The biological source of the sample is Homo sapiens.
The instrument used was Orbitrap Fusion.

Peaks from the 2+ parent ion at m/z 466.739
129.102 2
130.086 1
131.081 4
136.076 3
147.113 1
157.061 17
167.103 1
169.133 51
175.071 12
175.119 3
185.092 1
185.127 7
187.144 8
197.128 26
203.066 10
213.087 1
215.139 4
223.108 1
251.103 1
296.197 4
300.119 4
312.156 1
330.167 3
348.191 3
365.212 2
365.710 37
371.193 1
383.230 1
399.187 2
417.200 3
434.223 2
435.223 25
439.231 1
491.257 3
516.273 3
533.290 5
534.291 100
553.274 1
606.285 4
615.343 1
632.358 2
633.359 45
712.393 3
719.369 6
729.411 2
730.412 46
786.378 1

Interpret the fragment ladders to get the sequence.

Precursor neutral mass is 931.463 Da (m/z 466.739, charge state 2+).

From the C-terminus, the y series, with water plus one proton (19.018) as its origin:
y1 185.127: +166.109 = R(+10.01)
y2 348.191: +163.064 = Y
y3 435.223: +87.032 = S
y4 534.291: +99.068 = V
y5 633.359: +99.068 = V
y6 730.412: +97.053 = P
The whole peptide (MH+) lies 202.06 above the last y ion, matching a gap that could be A + M, or D + S

The b-ion series, read from the N-terminus, with a start of 1.007 (one proton):
b2 203.066: +202.059 = a gap that could be A + M, or D + S
b3 300.119: +97.053 = P
b4 399.187: +99.068 = V

Sequence with mass gaps: <gap 202.059>PVVSYR(+10.01).

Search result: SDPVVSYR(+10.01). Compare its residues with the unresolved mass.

SD accounts for the 202.059 gap (calc. 202.059).
The whole peptide comes to 931.464 Da, against 931.463 measured.

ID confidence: confident, 99%
Matched peaks:
185.127 → y1
348.191 → y2
435.223 → y3
534.291 → y4
633.359 → y5
730.412 → y6
365.710 → y6++
203.066 → b2
300.119 → b3
399.187 → b4
516.273 → y4-H2O
615.343 → y5-H2O
175.071 → a2
371.193 → a4
169.133 → int. PV-CO
185.092 → int. DP-CO
197.128 → int. PV
213.087 → int. DP
223.108 → int. SY-CO
251.103 → int. SY
296.197 → int. PVV
312.156 → int. DPV
383.230 → int. PVVS
136.076 → immonium Y